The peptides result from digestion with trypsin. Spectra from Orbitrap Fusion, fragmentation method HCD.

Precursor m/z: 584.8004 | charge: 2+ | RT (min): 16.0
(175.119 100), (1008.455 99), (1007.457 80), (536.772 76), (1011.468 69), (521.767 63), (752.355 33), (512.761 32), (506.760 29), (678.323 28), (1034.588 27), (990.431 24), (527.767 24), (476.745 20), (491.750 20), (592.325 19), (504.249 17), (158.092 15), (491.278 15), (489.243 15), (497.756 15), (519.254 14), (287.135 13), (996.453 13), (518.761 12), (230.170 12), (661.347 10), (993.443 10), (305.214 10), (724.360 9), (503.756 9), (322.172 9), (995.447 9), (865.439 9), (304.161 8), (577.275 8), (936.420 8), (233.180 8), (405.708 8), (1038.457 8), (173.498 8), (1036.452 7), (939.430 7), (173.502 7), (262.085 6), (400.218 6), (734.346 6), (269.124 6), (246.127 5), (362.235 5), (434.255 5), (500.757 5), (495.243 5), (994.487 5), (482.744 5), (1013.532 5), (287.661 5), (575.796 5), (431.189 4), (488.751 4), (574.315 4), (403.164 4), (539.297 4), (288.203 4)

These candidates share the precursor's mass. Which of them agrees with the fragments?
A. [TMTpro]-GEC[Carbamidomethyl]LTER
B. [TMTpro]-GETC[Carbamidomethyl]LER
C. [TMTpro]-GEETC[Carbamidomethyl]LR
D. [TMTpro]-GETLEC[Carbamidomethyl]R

It's B: [TMTpro]-GETC[Carbamidomethyl]LER. b and y ions matched: 7 for A, 10 for B, 6 for C and 7 for D.

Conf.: 0.99
Identified fragments:
158.09,y1-17
175.12,y1
287.14,y2-17
304.16,y2
305.21,whole tag
362.24,b1
400.22,y3-17
403.16,internal-C[Carbamidomethyl]LE
491.28,b2
574.32,b3-18
575.80,precursor-18^2
577.28,y4
592.33,b3
678.32,y5
724.36,a4
734.35,b4-18
752.36,b4
865.44,b5
994.49,b6